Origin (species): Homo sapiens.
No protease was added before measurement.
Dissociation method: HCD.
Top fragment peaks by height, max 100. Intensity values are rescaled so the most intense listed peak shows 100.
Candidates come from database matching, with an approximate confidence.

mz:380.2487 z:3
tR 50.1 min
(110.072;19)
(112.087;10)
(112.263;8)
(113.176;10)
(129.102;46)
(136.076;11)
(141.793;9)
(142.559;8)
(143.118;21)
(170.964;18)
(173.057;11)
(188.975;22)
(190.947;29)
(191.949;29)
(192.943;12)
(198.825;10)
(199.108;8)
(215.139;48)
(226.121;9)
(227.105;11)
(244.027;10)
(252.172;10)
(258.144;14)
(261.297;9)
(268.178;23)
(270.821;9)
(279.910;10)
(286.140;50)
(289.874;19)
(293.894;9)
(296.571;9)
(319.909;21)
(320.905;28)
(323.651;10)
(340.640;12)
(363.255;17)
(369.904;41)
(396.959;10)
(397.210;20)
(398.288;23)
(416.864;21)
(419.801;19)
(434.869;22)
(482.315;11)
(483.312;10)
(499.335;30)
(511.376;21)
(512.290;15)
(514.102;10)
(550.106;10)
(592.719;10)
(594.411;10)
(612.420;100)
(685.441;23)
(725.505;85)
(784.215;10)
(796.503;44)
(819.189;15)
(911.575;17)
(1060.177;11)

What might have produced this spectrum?
KDGLIIRKPV
Confidence: secure

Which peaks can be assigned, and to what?
112.087 imm(R-NH3), 199.108 b4-NH3++, 215.139 y2, 226.121 b2-H2O, 227.105 b2-NH3, 286.140 DGL internal, 363.255 y6++, 397.210 b4-NH3, 398.288 IRK internal, 419.801 y7++, 482.315 y4-NH3, 499.335 y4, 511.376 IIRK internal, 612.420 y5, 725.505 y6, 796.503 b7

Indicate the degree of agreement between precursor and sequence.
Error +0.8 ppm vs. calculated m/z 380.2484.

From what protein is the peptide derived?
Large ribosomal subunit protein eL19 (RPL19, P84098), residues 46 to 55.

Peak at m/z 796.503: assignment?
The signal at m/z 796.503 is annotated b7: the first 7 residues (KDGLIIR), charge 1+.

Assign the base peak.
The peak at m/z 612.420 comes from y5, that is, the last 5 residues (IRKPV), charge 1+.